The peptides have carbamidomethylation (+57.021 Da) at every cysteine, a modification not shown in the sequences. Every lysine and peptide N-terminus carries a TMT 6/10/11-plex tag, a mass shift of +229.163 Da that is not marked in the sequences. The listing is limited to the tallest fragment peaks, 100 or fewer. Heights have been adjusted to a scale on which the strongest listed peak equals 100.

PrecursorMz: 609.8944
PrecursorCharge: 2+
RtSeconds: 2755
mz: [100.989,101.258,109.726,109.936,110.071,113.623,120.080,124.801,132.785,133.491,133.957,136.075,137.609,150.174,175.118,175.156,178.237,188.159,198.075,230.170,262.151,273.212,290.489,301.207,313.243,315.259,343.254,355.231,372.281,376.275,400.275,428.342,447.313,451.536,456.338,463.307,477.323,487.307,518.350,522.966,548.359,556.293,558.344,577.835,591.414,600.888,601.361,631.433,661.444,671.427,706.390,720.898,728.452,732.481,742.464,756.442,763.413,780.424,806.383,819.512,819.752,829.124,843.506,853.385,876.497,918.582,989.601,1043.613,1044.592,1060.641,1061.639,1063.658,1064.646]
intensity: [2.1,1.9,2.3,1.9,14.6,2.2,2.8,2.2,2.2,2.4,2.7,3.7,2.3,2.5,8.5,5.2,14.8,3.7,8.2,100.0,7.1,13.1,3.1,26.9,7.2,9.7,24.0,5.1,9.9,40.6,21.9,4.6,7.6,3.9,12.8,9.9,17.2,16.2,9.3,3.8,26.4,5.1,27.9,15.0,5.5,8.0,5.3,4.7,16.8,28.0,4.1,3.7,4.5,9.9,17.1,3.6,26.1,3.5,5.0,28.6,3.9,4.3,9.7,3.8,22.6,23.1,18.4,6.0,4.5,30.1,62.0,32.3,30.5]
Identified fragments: 376.275 = y1, 477.323 = y2, 548.359 = y3, 661.444 = y4, 732.481 = y5, 819.512 = y6, 918.582 = y7, 301.207 = b1, 400.275 = b2, 487.307 = b3, 558.344 = b4, 671.427 = b5, 742.464 = b6, 843.506 = b7, 273.212 = a1, 372.281 = a2, 600.888 = parent-H2O++, 230.170 = whole tag
Best candidate: AVSAIATK [very high]
Chemical formula: C49[13C]8H101N11[15N]2O15 | Calculated mass: 1217.7749 Da | Precursor mass error: -0.5 ppm | Intensity explained: 47% | Bonds covered: 7 of 7 | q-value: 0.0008 | Organism: Felis catus | Neutral mass: 1217.774 Da | Peptide ends: one end was not made by the enzyme

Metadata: Sampled organism(s): Felis catus. The sample: material: kidney cortex. Proteins were proteolysed with trypsin. Mass spectrometer used: Orbitrap Fusion Lumos.